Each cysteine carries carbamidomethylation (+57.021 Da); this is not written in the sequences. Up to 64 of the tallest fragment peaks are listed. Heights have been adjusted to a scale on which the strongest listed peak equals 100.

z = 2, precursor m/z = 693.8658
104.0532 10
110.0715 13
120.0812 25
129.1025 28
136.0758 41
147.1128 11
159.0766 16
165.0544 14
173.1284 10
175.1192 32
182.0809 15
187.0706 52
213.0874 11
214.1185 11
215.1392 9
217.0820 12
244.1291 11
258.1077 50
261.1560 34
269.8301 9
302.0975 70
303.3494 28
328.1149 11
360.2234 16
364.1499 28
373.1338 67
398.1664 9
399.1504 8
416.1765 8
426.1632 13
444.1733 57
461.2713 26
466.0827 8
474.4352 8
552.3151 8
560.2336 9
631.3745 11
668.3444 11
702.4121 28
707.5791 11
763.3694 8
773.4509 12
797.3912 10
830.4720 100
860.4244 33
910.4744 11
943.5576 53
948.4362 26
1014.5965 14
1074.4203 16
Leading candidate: DADAALGAAGITVNK (99%)
Chemical formula: C58H99N17O22 | Monoisotopic mass: 1385.7151 Da | Error: +1.4 ppm | Share of listed intensity explained: 61% | Observed mass: 1385.717 Da | Order not shown by the fragments: D1-A2, G10-I11
Fragment assignments: 129.1025: y1-H2O | 147.1128: y1 | 159.0766: a2 | 187.0706: b2 | 214.1185: internal VN | 215.1392: internal IT | 244.1291: y2-NH3 | 258.1077: internal ADA | 261.1560: y2 | 302.0975: b3 | 360.2234: y3 | 373.1338: b4 | 416.1765: a5 | 426.1632: b5-H2O | 444.1733: b5 | 461.2713: y4 | 631.3745: y6 | 702.4121: y7 | 773.4509: y8 | 830.4720: y9 | 943.5576: y10 | 1014.5965: y11

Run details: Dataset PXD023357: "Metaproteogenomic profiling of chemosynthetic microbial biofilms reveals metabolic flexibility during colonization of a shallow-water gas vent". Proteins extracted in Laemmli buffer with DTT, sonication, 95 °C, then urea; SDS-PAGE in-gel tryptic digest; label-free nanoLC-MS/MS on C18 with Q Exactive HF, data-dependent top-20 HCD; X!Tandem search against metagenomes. Recorded for this sample: organism: microbial mat metagenome (Epsilon- and Gammaproteobacteria); material: filamentous microbial biofilm; setting: shallow-water marine gas vent, about 3 m depth; extract: total protein, Laemmli buffer and urea, in-gel trypsin digest; method: label-free nanoLC-MS/MS, C18, Q Exactive HF, data-dependent acquisition. The proteins were cleaved with trypsin.